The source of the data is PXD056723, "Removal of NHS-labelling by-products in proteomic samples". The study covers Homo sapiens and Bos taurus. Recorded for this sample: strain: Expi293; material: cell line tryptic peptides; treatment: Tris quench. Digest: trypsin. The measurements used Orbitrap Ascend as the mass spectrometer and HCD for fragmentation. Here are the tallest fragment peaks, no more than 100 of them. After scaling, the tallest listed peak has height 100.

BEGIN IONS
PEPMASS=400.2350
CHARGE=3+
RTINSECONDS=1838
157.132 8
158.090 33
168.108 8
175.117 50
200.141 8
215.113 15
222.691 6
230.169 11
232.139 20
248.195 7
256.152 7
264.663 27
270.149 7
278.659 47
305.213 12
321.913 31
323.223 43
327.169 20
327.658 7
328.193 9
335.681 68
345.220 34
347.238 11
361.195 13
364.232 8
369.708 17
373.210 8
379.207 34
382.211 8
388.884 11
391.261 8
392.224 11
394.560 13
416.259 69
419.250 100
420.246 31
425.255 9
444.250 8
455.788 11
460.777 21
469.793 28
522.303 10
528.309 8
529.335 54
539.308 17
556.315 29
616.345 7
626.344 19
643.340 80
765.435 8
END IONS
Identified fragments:
419.250 b1
416.259 y4
335.681 b3 2+
529.335 y5
175.117 y1
278.659 b2 2+
345.220 y3
158.090 y1-NH3
556.315 b2
327.169 b3-NH3 2+
232.139 y2
215.113 y2-NH3
394.560 parent-NH3 3+
305.213 cleaved tag
392.224 b4 2+
328.193 y3-NH3
528.309 a2
391.261 a1
765.435 b4-H2O
382.211 y7-NH3 2+
270.149 b2-NH3 2+
Best match: (tmtpro)-NHNLALGR [secure, 99%]
PTMs: a TMTpro tag on the N-terminus | Chemical formula: C45[13C]7H88N16[15N]2O14 | Precursor error: -5.9 ppm | Explained intensity: 55% | From protein: DNA repair protein RAD50 (RAD50, Q92878) | Position in protein: 1070-1077 | Protein's organism: Homo sapiens | Neutral mass: 1197.683 Da